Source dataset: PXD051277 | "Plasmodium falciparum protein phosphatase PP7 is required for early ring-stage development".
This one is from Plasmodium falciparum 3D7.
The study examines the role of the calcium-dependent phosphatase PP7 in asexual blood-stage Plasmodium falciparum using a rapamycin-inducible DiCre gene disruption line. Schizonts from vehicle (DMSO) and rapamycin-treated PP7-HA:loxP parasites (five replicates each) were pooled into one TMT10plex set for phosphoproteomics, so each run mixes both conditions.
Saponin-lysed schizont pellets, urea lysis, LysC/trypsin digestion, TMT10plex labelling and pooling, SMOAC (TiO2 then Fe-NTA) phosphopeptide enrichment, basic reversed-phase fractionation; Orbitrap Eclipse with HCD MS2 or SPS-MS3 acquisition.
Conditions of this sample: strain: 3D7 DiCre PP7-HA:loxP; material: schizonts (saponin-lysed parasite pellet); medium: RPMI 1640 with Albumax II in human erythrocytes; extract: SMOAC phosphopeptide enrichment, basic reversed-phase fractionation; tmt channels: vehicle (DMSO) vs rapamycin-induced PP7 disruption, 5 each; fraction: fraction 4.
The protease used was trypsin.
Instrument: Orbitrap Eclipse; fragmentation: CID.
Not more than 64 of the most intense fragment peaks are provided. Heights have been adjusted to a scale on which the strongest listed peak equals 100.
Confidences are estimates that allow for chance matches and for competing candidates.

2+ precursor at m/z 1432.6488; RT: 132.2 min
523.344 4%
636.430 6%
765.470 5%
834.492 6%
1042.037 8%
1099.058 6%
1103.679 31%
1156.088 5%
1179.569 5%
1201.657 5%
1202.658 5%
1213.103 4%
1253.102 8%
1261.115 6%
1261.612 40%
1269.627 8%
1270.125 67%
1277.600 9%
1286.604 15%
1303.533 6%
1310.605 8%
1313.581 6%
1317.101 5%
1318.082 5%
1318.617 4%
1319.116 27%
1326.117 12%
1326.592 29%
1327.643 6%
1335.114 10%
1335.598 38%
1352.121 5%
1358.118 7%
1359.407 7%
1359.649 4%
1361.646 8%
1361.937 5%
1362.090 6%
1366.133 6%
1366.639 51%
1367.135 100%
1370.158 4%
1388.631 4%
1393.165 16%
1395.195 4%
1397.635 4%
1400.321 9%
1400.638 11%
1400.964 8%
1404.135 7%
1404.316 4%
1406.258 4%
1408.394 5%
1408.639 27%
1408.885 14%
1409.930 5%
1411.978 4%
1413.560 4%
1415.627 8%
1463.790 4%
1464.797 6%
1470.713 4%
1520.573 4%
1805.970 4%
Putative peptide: [Acetyl]-ADNNNNYNNNINMDRLS[Phospho]EIFK[TMT6plex] (90%)
Mods: acetylation on the N-terminus, phosphorylation on S17 and a TMT 6/10/11-plex tag on K21
Molecular formula: C114[13C]4H184N34[15N]O44PS
Calculated monoisotopic mass: 2863.2799 Da
Mass error: +1.1 ppm
Matched intensity: 30%
Measured neutral mass: 2863.283 Da
Order taken from the database: A1-D2, N4-I11, N12-D14, R15-S17, F20-K21
Fragment annotation: 523.34: y2; 636.43: y3; 765.47: y4; 1201.66: y7; 1261.61: y18²⁺; 1318.62: y19²⁺; 1303.53: b11; 834.49: y5-H3PO4; 1103.68: y7-H3PO4; 1463.79: y10-H3PO4; 1269.63: y19-H3PO4²⁺; 1367.14: y20-H2O²⁺; 1202.66: y7 isotope; 1464.80: y10-H3PO4 isotope